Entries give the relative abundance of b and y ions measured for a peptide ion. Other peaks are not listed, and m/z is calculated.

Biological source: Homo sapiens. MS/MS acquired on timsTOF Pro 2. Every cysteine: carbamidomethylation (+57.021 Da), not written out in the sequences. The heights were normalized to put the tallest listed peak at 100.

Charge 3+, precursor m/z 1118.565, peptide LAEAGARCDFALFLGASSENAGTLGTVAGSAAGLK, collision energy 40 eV
317.218	50 [y3+]
388.255	5 [y4+]
459.293	43 [y5+]
546.325	62 [y6+]
573.330	47 [y13++]
603.346	83 [y7+]
638.311	81 [b12++]
674.383	47 [y8+]
768.387	82 [b14++]
773.452	19 [y9+]
832.417	51 [b16++]
874.499	35 [y10+]
875.933	42 [b17++]
931.521	68 [y11+]
966.505	30 [y22++]
983.970	39 [b19++]
1040.039	37 [y23++]
1040.991	24 [b20++]
1044.605	72 [y12+]
1076.510	100 [b21++]
1096.582	55 [y24++]
1105.021	57 [b22++]
1145.652	28 [y13+]
1155.545	41 [b23++]
1162.531	32 [b11+]
1202.674	20 [y14+]
1212.087	30 [b24++]
1273.711	11 [y15+]
1291.121	27 [b26++]
1340.655	38 [b27++]
1376.174	32 [b28++]
1387.754	46 [y16+]
1404.685	28 [b29++]
1422.683	9 [b13+]
1483.719	42 [b31++]
1485.243	28 [y31++]
1519.238	35 [b32++]
1535.767	9 [b14+]

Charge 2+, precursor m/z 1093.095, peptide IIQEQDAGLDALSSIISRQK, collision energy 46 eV
518.305	100 [y4+]
727.362	64 [b6+]
744.473	39 [y6+]
918.537	90 [y8+]
1154.569	19 [b11+]
1217.685	52 [y11+]

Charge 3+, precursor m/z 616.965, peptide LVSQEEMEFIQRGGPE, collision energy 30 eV
213.160	48 [b2+]
378.704	68 [y7++]
428.250	46 [b4+]
515.257	28 [y5+]
516.759	57 [y9++]
557.293	75 [b5+]
643.316	80 [y6+]
686.336	23 [b6+]
745.869	36 [b12++]
756.400	100 [y7+]
802.891	16 [b14++]
817.376	41 [b7+]
818.867	58 [y14++]
903.468	43 [y8+]
946.419	43 [b8+]
1032.511	28 [y9+]
1093.487	20 [b9+]
1163.551	61 [y10+]
1421.637	22 [y12+]

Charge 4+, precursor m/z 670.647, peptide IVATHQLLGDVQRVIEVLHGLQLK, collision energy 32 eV
284.197	76 [b3+]
348.214	59 [y6++]
385.245	77 [b4+]
522.303	50 [b5+]
558.361	79 [y5+]
575.353	100 [y10++]
695.420	57 [y6+]
763.446	57 [b7+]
822.483	70 [b15++]
887.005	81 [b16++]
902.526	93 [y16++]
933.552	37 [b9+]
936.539	38 [b17++]
1015.610	93 [y18++]
1079.639	60 [y19++]

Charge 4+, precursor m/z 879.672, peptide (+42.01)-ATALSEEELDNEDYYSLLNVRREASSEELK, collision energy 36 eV
260.197	93 [y2+]
286.140	100 [b3+]
399.224	92 [b4+]
486.256	54 [b5+]
615.298	72 [b6+]
692.346	86 [y6+]
709.373	76 [y12++]
744.341	83 [b7+]
765.915	21 [y13++]
822.457	52 [y14++]
873.384	28 [b8+]
892.426	62 [y8+]
1029.037	91 [y17++]
1086.550	21 [y18++]
1101.495	72 [b10+]
1208.093	78 [y20++]
1215.538	46 [b11+]
1386.670	47 [y23++]

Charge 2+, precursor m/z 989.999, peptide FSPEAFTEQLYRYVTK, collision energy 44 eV
347.229	61 [y3+]
510.292	79 [y4+]
532.240	35 [b5+]
666.393	62 [y5+]
679.309	50 [b6+]
780.356	80 [b7+]
829.457	30 [y6+]
942.541	63 [y7+]
1037.457	100 [b9+]
1150.542	30 [b10+]
1300.690	17 [y10+]
1647.838	78 [y13+]

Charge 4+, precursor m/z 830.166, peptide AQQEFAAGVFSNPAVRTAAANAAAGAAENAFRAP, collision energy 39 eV
328.162	79 [b3+]
343.209	64 [y3+]
457.204	61 [b4+]
490.277	13 [y4+]
561.314	55 [y5+]
604.273	41 [b5+]
675.310	64 [b6+]
675.357	100 [y6+]
746.347	52 [b7+]
803.368	75 [b8+]
804.400	63 [y7+]
822.908	50 [y18++]
875.437	46 [y8+]
902.437	65 [b9+]
1003.496	44 [y10+]
1034.538	6 [y22++]
1051.524	62 [b21++]
1074.533	55 [y11+]
1087.043	37 [b22++]
1091.559	11 [y23++]
1135.075	22 [y24++]
1250.580	35 [b12+]
1472.724	33 [y16+]
1673.839	39 [b16+]

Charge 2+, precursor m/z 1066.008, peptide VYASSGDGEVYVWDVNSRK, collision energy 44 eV
504.289	35 [y4+]
508.240	70 [b5+]
603.357	47 [y5+]
680.289	100 [b7+]
904.464	62 [y7+]
965.421	40 [b10+]
1003.532	58 [y8+]
1128.484	32 [b11+]

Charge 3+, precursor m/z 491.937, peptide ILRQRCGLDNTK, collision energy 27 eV
248.160	39 [y2+]
362.203	32 [y3+]
499.290	45 [b8++]
546.267	39 [y9++]
556.803	100 [b9++]
613.825	69 [b10++]
624.317	28 [y10++]
647.336	39 [y6+]
664.349	66 [b11++]
807.367	23 [y7+]

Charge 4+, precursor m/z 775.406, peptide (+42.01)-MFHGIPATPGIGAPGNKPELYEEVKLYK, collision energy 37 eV
423.260	16 [y3+]
449.218	56 [b8++]
458.186	31 [b3+]
515.207	84 [b4+]
536.290	50 [y8++]
551.355	22 [y4+]
611.308	64 [b12++]
628.291	88 [b5+]
650.424	32 [y5+]
705.879	56 [y11++]
725.344	39 [b6+]
769.927	33 [y12++]
779.466	19 [y6+]
796.381	57 [b7+]
844.932	44 [b17++]
855.459	28 [y14++]
897.429	79 [b8+]
903.985	100 [y15++]
908.509	20 [y7+]
939.504	39 [y16++]
968.015	87 [y17++]
1014.522	45 [b20++]
1024.557	40 [y18++]
1051.503	58 [b10+]
1053.068	64 [y19++]
1071.572	16 [y8+]
1101.594	50 [y20++]
1164.587	18 [b11+]
1184.656	9 [y9+]
1221.609	28 [b12+]
1292.646	24 [b13+]
1410.751	67 [y11+]